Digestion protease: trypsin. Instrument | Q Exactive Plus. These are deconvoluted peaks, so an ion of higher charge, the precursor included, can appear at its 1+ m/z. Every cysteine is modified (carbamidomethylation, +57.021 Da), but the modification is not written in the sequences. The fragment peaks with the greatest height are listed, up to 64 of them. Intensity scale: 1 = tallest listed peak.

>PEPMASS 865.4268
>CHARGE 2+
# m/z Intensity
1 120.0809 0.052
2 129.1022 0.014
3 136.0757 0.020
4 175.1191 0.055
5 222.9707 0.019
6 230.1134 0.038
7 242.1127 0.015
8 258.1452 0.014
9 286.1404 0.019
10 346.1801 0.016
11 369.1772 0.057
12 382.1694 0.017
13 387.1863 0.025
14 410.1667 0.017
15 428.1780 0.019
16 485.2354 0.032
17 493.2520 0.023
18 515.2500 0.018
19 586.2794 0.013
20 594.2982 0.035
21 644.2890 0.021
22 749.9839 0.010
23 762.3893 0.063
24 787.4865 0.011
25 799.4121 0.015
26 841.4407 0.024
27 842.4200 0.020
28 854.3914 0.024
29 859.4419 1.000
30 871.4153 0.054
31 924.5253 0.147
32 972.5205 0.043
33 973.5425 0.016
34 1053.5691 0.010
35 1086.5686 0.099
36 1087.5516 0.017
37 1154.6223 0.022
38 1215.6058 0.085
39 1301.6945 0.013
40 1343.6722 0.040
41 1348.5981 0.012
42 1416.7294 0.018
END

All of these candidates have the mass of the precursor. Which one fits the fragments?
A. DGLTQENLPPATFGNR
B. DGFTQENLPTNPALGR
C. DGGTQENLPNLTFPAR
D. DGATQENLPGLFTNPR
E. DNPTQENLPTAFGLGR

Choose A, DGLTQENLPPATFGNR.

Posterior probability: 99%
Explained peaks:
* 120.0809 = immonium F
* 175.1191 = y1
* 230.1134 = int(TQ)
* 258.1452 = a3
* 286.1404 = b3
* 346.1801 = y3
* 369.1772 = b4-18
* 387.1863 = b4
* 485.2354 = int(QENL)
* 493.2520 = y4
* 515.2500 = b5
* 594.2982 = y5
* 644.2890 = b6
* 762.3893 = y7
* 841.4407 = y8-18
* 842.4200 = y8-17
* 854.3914 = b8-17
* 859.4419 = y8
* 871.4153 = b8
* 972.5205 = y9
* 1086.5686 = y10
* 1215.6058 = y11
* 1343.6722 = y12